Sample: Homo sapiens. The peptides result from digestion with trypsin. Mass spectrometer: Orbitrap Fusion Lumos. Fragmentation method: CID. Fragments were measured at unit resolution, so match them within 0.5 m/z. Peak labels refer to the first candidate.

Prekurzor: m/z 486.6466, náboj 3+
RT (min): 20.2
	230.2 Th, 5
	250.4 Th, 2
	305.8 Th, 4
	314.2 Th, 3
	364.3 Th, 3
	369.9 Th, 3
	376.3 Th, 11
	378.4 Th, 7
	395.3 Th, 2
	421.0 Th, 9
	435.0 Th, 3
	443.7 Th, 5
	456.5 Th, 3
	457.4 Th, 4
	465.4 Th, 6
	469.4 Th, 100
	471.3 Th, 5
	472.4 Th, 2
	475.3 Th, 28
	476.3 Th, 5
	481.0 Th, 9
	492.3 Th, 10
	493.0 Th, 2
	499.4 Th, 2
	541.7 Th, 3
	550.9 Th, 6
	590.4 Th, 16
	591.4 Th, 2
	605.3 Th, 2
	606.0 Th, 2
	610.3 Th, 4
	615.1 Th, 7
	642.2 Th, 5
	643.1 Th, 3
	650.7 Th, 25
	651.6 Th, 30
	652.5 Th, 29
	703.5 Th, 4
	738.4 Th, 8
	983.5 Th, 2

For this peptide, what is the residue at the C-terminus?
It is lysine (K).

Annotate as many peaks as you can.
ion	m/z
y1 +K[TMT6plex]	376.3
y2 +V	475.3
y3 +D	590.4
y4 +I	703.5
b2 +[TMT6plex]-LR	499.4
b2(2+)	250.4
b3(2+) +Q	314.2
b4(2+) +Q	378.4
b5(2+) +I	435.0
b6 +D	983.5
b6(2+)	492.3
y2-H2O	457.4
b3-NH3	610.3
b4-NH3	738.4
y2 iso1	476.3
y3 iso1	591.4

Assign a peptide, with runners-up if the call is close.
[TMT6plex]-LRQQIDVK[TMT6plex]
Est. probability: 0.99

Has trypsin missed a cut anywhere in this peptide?
1 left uncut: after R2.